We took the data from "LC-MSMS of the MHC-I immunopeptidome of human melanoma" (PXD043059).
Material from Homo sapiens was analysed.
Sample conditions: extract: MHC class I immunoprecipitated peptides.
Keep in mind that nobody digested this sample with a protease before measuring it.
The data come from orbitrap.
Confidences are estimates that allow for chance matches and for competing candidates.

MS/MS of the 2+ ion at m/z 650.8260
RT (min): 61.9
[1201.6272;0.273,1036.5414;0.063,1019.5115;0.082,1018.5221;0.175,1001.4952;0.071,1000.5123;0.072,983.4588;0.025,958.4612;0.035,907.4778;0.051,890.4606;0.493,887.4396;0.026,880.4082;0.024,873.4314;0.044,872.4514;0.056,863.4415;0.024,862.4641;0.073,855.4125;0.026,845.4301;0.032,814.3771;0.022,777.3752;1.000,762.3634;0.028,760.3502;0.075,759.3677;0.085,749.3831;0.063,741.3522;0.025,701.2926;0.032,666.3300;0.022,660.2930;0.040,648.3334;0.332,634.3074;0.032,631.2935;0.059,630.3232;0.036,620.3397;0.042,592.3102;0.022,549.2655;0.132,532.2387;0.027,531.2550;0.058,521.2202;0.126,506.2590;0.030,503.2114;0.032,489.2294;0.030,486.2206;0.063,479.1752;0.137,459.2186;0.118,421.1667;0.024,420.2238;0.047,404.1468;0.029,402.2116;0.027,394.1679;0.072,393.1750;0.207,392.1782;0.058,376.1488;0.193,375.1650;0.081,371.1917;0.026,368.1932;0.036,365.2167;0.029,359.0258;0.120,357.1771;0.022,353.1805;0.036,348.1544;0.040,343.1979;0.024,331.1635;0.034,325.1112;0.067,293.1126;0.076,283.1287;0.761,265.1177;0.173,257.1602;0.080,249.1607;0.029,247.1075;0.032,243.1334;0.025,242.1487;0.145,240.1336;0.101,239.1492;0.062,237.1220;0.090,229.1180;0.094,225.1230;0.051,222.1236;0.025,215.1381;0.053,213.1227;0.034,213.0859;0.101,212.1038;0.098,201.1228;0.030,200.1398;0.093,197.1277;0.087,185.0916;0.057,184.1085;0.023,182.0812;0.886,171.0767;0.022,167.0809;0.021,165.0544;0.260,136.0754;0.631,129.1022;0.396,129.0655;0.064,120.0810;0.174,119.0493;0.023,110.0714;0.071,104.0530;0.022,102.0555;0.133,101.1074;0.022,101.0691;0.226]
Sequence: KQYEVEIQTY
Reliability: very high, 99%
Modified residues: none; Chemical formula: C59H89N13O20; Monoisotopic mass: 1299.6347 Da; Share of listed intensity explained: 63%; Bond coverage: 8 of 9; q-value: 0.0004; Organism: Homo sapiens; Measured neutral mass: 1299.637 Da; Residues the ladder does not order: K1-Q2
Annotation: y1 182.0812, y2 283.1287, b2 257.1602, b3 420.2238, b4 549.2655, b5 648.3334, b6 777.3752, b7 890.4606, b8 1018.5221, y2-H2O 265.1177, y3-H2O 393.1750, y4-H2O 506.2590, b2-H2O 239.1492, b2-NH3 240.1336, b3-H2O 402.2116, b4-H2O 531.2550, b4-NH3 532.2387, b5-H2O 630.3232, b6-H2O 759.3677, b6-NH3 760.3502, b7-H2O 872.4514, b7-NH3 873.4314, b8-H2O 1000.5123, b8-NH3 1001.4952, a1 101.1074, a5 620.3397, a6 749.3831, a7 862.4641, int(EV-CO) 201.1228, int(EI-CO) 215.1381, int(EI-H2O) 225.1230, int(EV) 229.1180, int(IQ) 242.1487, int(EI) 243.1334, int(YE) 293.1126, int(IQT) 343.1979, int(EIQ-H2O) 353.1805, int(EIQ) 371.1917, int(YEV) 392.1782, int(YEVE) 521.2202, imm(E) 102.0555, imm(Y) 136.0754